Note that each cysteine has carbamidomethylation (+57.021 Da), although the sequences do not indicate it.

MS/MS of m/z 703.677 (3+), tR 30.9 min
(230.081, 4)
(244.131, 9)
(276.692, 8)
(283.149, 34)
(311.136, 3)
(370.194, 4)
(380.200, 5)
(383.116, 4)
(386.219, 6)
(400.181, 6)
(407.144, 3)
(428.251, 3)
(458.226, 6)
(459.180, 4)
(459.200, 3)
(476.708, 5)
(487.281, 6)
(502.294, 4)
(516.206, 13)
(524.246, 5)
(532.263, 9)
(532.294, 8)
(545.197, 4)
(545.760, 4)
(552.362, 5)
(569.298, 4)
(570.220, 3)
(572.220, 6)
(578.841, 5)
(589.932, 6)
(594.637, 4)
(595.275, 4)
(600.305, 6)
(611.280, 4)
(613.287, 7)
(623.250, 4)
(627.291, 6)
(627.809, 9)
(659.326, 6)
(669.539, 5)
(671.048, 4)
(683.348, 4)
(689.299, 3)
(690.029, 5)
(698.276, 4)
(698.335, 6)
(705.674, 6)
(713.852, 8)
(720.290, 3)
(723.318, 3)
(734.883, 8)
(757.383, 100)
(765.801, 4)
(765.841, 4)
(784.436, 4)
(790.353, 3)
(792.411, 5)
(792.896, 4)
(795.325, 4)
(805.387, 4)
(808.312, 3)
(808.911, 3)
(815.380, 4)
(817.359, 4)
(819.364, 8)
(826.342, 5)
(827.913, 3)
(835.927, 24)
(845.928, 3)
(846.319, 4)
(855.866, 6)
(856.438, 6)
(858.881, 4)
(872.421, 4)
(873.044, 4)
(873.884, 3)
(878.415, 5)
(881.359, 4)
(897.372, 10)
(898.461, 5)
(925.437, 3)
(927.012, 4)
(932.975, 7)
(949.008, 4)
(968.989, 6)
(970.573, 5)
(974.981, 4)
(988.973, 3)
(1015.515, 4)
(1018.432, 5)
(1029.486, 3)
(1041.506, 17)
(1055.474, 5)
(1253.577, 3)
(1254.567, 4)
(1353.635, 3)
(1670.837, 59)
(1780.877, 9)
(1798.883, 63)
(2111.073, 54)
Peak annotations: {"y7": 757.383, "y8 +V": 856.438, "y14++": 734.883, "y15++ +D": 792.411, "y16 +S": 1670.837, "y16++": 835.927, "y17 +Q": 1798.883, "y17+++": 600.305, "b2 +YF": 311.136, "b7": 826.342, "b8 +A": 897.372, "b11 +DKL": 1253.577, "b11++": 627.291, "y7-H2O++": 370.194, "y17-H2O": 1780.877, "b5-H2O": 623.250, "b7-H2O": 808.312, "a2": 283.149, "internal-DK": 244.131, "internal-ADKL": 428.251}
Leading candidate: YFQSDNAADKLVPEGIEGR, 90%
Modified residues: none | Calculated mass: 2108.0174 Da | Bond coverage: 8 of 18 | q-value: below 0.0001 | From protein: Inosine-5'-monophosphate dehydrogenase (guaB, P0ADG8) | Position in protein: 402-420 | Organism: Escherichia coli | Neutral mass: 2108.009 Da

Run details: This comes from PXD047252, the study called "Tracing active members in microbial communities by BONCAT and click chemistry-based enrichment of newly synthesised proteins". Species listed for the study: Saccharomyces cerevisiae and Escherichia coli str. K-12 substr. W3110. Sample details: extract: newly synthesised protein eluate (amino acid-blocked streptavidin beads). enzyme=trypsin. Instrument: Bruker Daltonics timsTOF series.